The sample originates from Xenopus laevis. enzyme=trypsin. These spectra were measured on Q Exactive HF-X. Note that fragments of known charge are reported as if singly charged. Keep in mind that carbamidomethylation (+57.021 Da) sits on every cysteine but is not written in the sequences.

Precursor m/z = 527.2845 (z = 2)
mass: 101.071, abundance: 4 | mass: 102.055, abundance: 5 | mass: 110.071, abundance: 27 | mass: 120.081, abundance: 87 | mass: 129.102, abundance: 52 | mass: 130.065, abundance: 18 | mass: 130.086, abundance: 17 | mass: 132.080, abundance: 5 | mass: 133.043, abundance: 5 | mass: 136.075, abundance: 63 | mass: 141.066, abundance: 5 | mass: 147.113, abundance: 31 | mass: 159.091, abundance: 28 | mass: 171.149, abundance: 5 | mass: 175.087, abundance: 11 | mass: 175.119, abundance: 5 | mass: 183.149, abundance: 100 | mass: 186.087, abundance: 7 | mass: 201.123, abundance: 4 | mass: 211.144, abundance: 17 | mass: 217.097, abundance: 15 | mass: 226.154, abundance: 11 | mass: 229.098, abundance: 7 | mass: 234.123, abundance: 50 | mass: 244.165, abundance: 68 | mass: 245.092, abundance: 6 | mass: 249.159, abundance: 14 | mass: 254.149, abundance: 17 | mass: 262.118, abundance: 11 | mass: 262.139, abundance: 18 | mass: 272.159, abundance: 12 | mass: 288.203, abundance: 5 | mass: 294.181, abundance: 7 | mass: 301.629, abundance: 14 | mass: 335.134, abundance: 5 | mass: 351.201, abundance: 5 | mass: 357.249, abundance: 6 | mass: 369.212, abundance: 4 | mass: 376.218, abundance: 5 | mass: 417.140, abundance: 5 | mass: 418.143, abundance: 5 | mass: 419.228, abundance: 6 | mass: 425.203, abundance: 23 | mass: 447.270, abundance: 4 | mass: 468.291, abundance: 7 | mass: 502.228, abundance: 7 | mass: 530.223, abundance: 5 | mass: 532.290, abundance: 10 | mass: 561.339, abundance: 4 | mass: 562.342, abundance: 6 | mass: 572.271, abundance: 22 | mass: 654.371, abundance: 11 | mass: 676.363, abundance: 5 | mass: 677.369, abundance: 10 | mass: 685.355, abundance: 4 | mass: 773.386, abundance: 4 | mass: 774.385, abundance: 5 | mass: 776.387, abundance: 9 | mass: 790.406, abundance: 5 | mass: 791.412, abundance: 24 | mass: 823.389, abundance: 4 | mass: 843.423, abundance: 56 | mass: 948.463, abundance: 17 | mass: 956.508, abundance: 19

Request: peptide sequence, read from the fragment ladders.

With m/z 527.2845 and charge 2+, the precursor has a neutral mass of 1052.554 Da.

From a start of water plus a proton (19.018), the y ions read from the C-terminal end:
y1 147.113: +128.095 = K
y2 262.139: +115.026 = D
y3 425.203: +163.064 = Y
y4 572.271: +147.068 = F
y5 685.355: +113.084 = L/I
y7 843.423: +158.068 = perhaps A + S, or G + T (order unknown)
y8 956.508: +113.085 = L/I
Gap from the last y ion to MH+: 97.05 = P

We read the b series from the N-terminus, starting from a proton (1.007):
b2 211.144: +210.137 = perhaps L/I + P (order unknown)
b4 369.212: +158.068 = perhaps A + S, or G + T (order unknown)

The steps fix PL[158.068]LFYDK, where a mass stands for residues that they leave open. I and L are not distinguished.

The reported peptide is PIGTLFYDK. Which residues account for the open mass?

Gap 158.068 -> GT (158.069)
Its calculated mass is 1052.554 Da, and the precursor gives 1052.554.

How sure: 0.99
Interpreted peaks: imm F = 120.081, y1-18 = 129.102, y1-17 = 130.086, imm Y = 136.075, y1 = 147.113, a2 = 183.149, b2 = 211.144, internal IGT-18 = 254.149, y2 = 262.139, internal IGT = 272.159, b4-18 = 351.201, b4 = 369.212, internal GTLF = 419.228, y3 = 425.203, y4 = 572.271, y5 = 685.355, y7 = 843.423, y8 = 956.508